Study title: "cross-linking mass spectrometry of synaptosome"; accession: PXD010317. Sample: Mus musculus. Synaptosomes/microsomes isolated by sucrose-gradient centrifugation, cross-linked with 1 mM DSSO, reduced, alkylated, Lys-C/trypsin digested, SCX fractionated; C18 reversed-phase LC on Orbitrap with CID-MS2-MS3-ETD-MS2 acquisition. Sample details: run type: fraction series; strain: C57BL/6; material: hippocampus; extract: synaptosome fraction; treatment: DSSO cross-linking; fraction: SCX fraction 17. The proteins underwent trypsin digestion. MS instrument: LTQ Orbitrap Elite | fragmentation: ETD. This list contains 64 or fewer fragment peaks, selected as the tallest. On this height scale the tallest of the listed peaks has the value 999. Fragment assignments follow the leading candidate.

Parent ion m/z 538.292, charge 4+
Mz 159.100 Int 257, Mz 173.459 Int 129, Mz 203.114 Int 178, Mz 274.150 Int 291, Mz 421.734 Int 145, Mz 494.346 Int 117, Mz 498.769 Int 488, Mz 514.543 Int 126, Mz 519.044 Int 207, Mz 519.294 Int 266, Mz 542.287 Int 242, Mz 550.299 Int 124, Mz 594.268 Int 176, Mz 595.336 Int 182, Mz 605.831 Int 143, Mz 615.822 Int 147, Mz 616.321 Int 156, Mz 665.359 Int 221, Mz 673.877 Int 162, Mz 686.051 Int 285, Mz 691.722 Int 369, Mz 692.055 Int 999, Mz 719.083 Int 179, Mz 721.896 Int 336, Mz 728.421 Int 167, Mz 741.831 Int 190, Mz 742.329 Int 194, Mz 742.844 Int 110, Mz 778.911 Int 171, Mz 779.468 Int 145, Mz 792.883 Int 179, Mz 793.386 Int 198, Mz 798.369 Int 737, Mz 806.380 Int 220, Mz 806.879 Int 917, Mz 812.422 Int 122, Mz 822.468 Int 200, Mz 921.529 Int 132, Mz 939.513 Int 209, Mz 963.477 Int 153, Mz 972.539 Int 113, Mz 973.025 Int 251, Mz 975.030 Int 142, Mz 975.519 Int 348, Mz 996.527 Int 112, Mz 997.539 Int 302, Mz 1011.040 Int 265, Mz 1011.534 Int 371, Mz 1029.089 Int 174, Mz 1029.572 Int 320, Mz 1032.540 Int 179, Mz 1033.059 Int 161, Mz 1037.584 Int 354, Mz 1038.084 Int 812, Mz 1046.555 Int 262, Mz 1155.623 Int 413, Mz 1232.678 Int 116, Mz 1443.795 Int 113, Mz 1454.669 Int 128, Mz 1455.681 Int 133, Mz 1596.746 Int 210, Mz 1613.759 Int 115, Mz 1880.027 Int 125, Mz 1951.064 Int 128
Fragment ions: 996.53 = z9 | 498.77 = z9^2+ | 542.29 = z10^2+ | 615.82 = z11^2+ | 665.36 = z12^2+ | 721.90 = z13^2+ | 778.91 = z14^2+ | 939.51 = z17^2+ | 975.03 = z18^2+ | 203.11 = c2 | 274.15 = c3 | 595.34 = c6 | 822.47 = c8 | 921.53 = c9 | 1155.62 = c11 | 812.42 = c15^2+ | 1011.04 = c19^2+ | 997.54 = z9+H | 1443.80 = z13+H | 616.32 = z11^2+ iso1 | 1011.53 = c19^2+ iso1
Proposed peptides: {"ANAALHNIVFSQPDQGLARK": "high"}
Mods: none; Share of listed intensity explained: 31%; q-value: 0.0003; Observed mass: 2149.139 Da; Residues the ladder does not order: A1-N2, A4-H6, Q12-Q15, G16-R19